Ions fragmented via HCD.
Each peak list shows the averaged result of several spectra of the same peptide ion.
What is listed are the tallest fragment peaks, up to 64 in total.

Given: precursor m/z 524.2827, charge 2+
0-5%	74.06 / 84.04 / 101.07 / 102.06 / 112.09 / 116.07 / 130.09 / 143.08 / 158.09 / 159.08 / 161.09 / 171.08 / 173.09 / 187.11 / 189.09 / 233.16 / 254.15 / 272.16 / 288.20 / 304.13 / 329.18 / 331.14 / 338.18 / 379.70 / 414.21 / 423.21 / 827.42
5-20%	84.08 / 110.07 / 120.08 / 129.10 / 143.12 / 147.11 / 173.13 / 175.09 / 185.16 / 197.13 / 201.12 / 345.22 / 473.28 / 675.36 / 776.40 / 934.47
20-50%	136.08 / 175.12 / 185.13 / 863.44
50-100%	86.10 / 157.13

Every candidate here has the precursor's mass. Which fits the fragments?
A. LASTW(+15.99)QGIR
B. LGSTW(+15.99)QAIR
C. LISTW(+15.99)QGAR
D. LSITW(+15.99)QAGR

LASTW(+15.99)QGIR, listed as A.

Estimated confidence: 0.99
Peak annotations:
74.06 → imm. T
84.04 → imm. Q-NH3
86.10 → imm. L/I
101.07 → imm. Q
112.09 → imm. R-NH3
157.13 → a(2)
158.09 → y(1)-NH3
159.08 → int AS
161.09 → int ST-CO
171.08 → int ST-H2O
175.12 → y(1)
185.13 → b(2)
189.09 → int ST
254.15 → b(3)-H2O
272.16 → b(3)
288.20 → y(2)
304.13 → int TW(+15.99)
331.14 → int W(+15.99)Q
338.18 → y(5)^2
345.22 → y(3)
379.70 → y(6)-H2O^2
423.21 → y(7)-H2O^2
473.28 → y(4)
675.36 → y(5)
776.40 → y(6)
863.44 → y(7)
934.47 → y(8)